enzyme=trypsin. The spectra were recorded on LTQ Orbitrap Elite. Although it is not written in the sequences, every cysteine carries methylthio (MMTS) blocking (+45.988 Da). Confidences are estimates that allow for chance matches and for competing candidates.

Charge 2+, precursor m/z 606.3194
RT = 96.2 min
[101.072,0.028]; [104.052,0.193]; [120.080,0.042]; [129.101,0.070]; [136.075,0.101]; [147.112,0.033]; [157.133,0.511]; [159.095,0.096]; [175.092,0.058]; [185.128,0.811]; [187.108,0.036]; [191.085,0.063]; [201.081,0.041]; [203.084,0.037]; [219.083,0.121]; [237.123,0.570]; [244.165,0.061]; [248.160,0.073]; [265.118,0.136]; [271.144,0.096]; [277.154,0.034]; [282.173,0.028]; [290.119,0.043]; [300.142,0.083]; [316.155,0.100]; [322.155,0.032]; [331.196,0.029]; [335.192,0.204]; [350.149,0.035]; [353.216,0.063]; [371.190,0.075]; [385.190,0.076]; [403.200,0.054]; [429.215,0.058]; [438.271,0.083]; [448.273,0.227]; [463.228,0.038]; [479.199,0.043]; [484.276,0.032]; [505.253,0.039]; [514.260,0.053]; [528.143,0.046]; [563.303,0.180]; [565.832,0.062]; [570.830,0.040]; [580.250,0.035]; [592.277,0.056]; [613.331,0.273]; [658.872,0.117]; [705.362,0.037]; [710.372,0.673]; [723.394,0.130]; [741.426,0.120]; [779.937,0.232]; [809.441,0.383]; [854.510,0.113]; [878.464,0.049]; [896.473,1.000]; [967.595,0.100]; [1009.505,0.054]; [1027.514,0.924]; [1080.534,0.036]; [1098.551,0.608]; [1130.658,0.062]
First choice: IAMSVFDISTK
Match confidence: about even, 50%
Competing matches: IAMSVFDLSTK, about even, 50%
Observed mass: 1210.624 Da
Fragment matches (best match):
896.47 y8
1027.51 y9
185.13 b2
710.37 y6
1098.55 y10
157.13 a2
809.44 y7
448.27 y4
335.19 y3
104.05 imm(M)
563.30 y5
385.19 b4-H2O
248.16 y2
129.10 y1-H2O
175.09 int. AM-CO
403.20 b4
1009.51 y9-H2O
514.26 y9^2+
878.46 y8-H2O
290.12 int. AMS
120.08 imm(F)
505.25 y9-H2O^2+
203.08 int. AM
1080.53 y10-H2O
187.11 int. SV
147.11 y1